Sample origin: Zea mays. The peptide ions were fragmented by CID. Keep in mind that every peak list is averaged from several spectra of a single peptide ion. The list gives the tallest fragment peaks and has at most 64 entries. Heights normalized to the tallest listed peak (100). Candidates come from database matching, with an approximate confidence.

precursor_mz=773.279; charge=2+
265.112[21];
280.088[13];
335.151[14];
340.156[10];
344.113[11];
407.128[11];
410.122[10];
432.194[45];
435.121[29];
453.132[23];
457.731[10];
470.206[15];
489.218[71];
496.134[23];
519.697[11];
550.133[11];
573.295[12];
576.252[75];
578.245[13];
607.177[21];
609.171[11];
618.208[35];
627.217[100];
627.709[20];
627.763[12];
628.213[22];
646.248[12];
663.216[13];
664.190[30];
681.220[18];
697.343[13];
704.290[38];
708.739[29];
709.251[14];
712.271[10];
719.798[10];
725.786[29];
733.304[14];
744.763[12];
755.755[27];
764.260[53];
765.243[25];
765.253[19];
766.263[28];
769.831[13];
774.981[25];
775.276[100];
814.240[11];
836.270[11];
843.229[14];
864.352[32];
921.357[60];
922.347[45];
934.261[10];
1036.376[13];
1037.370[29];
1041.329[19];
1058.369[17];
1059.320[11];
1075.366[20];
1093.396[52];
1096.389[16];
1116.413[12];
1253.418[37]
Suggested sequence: EYC[Carbamidomethyl]GDGC[Carbamidomethyl]QSGPC[Carbamidomethyl]R (near certain)
PTMs: carbamidomethylation on C3, carbamidomethylation on C7 and carbamidomethylation on C12
Formula: C58H88N20O24S3
Calculated mass: 1544.5442 Da
Intensity explained: 58%
Bonds covered: 11 of 12
Protein match: Endochitinase B (CHIB, P29023)
Protein's organism: Zea mays
Stretches of unproven order: C12-R13
Fragment annotation: 335.151 = y2+ +C[Carbamidomethyl]R; 432.194 = y3+ +P; 489.218 = y4+ +G; 576.252 = y5+ +S; 704.290 = y6+ +Q; 864.352 = y7+ +C[Carbamidomethyl]; 921.357 = y8+ +G; 1036.376 = y9+ +D; 1093.396 = y10+ +G; 1253.418 = y11+ +C[Carbamidomethyl]; 627.217 = y11++; 708.739 = y12++ +Y; 453.132 = b3+ +EYC[Carbamidomethyl]; 1075.366 = y10-H2O+; 618.208 = y11-H2O++; 435.121 = b3-H2O+; 607.177 = b5-H2O+; 664.190 = b6-H2O+; 265.112 = a2+; 764.260 = precursor-H2O++; 496.134 = internal YC[Carbamidomethyl]GD; 627.709 = y11++ 13C; 628.213 = y11++ 13C2; 709.251 = y12++ 13C; 922.347 = y8+ 13C